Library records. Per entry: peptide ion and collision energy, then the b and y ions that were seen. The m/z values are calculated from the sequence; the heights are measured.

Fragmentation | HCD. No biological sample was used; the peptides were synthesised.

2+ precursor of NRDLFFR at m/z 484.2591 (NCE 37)
175.12|999 (y1)
271.15|162 (b2)
322.19|243 (y2)
386.18|459 (b3)
427.24|81 (y6^2)
469.26|486 (y3)
499.26|405 (b4)
582.34|648 (y4)
646.33|783 (b5)
697.37|648 (y5)
793.40|189 (b6)

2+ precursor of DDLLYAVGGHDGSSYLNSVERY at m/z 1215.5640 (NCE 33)
231.06|90 (b2)
338.18|110 (y2)
344.15|999 (b3)
457.23|549 (b4)
467.22|80 (y3)
566.29|60 (y4)
620.29|210 (b5)
653.33|100 (y5)
691.33|240 (b6)
763.85|110 (y13^2)
767.37|130 (y6)
790.40|40 (b7)
792.36|60 (y14^2)
820.87|140 (y15^2)
847.42|10 (b8)
870.40|160 (y16^2)
880.45|90 (y7)
904.44|10 (b9)
905.92|180 (y17^2)
987.45|160 (y18^2)
1041.50|30 (b10)
1043.52|60 (y8)
1044.00|50 (y19^2)
1100.54|40 (y20^2)
1130.55|50 (y9)
1156.53|30 (b11)
1158.05|10 (y21^2)
1217.58|40 (y10)
1274.60|190 (y11)
1389.63|90 (y12)
1526.69|20 (y13)
1583.71|20 (y14)
1640.73|30 (y15)

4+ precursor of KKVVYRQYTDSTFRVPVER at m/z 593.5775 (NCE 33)
129.10|609 (b2^2)
175.12|260 (y1)
250.65|20 (y4^2)
257.20|60 (b2)
304.16|10 (y2)
356.27|30 (b3)
451.76|10 (y7^2)
500.28|90 (y4)
502.29|20 (y8^2)
545.80|440 (y9^2)
585.30|60 (y14^3)
599.35|40 (y5)
603.32|30 (y10^2)
639.66|70 (y15^3)
641.35|20 (b10^2)
653.84|40 (y11^2)
672.68|270 (y16^3)
705.70|999 (y17^3)
735.37|40 (y12^2)
748.40|779 (y18^3)
799.40|30 (y13^2)

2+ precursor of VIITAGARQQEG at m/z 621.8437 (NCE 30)
213.16|899 (b2)
326.24|120 (b3)
427.29|60 (b4)
515.77|40 (y10^2)
617.30|80 (y5)
688.34|110 (y6)
745.36|749 (y7)
816.40|589 (y8)
910.55|60 (b9)
917.44|999 (y9)
1030.53|709 (y10)
1038.61|30 (b10)
1143.61|40 (y11)